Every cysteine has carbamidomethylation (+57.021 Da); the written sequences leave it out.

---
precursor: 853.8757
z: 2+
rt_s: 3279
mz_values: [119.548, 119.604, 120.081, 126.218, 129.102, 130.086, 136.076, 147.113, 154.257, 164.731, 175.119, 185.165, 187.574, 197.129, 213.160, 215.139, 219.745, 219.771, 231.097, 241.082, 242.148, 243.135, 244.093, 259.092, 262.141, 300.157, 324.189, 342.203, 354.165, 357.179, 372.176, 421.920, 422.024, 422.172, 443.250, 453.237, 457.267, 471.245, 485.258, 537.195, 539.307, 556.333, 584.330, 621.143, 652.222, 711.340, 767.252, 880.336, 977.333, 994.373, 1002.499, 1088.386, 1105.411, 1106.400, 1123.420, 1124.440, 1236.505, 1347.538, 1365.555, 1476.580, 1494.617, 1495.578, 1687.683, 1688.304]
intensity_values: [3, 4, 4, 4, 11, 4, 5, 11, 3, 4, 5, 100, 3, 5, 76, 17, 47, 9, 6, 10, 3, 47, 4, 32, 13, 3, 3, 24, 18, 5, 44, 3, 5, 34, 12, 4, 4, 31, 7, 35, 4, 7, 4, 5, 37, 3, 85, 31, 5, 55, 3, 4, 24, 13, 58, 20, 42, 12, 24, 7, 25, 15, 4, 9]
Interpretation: VLEELENIDDDCDK 0.99
Modifications: only the fixed ones
Share of listed intensity explained: 82%
Bond coverage: 12 of 13
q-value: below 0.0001
Taxon: Drosophila melanogaster
Measured neutral mass: 1705.737 Da
Residues whose order the peaks leave open: V1-L2
Interpreted peaks:
| m/z | ion |
|---|---|
| 185.17 | a2 |
| 767.25 | y6 |
| 213.16 | b2 |
| 1123.42 | y9 |
| 994.37 | y8 |
| 243.14 | int LE |
| 372.18 | int LEE |
| 1236.51 | y10 |
| 652.22 | y5 |
| 537.20 | y4 |
| 422.17 | y3 |
| 259.09 | int EE |
| 471.25 | b4 |
| 880.34 | y7 |
| 342.20 | b3 |
| 1365.56 | y11 |
| 1105.41 | y9-H2O |
| 354.17 | int LEE-H2O |
| 215.14 | int LE-CO |
| 262.14 | y2 |
| 1106.40 | y9-NH3 |
| 1347.54 | y11-H2O |
| 443.25 | a4 |
| 129.10 | y1-H2O |
| 147.11 | y1 |
| 241.08 | int EE-H2O |
| 485.26 | int LEEL |
| 556.33 | a5 |
| 1476.58 | y12-H2O |
| 231.10 | int EE-CO |
| 357.18 | int LEN |
| 453.24 | b4-H2O |
| 244.09 | int EN |
| 130.09 | y1-NH3 |
| 584.33 | b5 |
| 324.19 | b3-H2O |

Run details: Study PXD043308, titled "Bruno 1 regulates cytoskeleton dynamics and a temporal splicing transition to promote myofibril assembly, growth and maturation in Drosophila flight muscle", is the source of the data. The sample was prepared from Drosophila melanogaster. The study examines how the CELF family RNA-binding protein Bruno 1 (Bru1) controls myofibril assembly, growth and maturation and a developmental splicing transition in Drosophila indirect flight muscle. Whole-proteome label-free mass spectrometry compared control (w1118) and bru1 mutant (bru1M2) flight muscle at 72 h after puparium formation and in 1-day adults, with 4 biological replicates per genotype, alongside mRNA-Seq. Experimental condition: material: flight muscle. Digestion: trypsin. How were the spectra acquired? On Q Exactive HF, using HCD.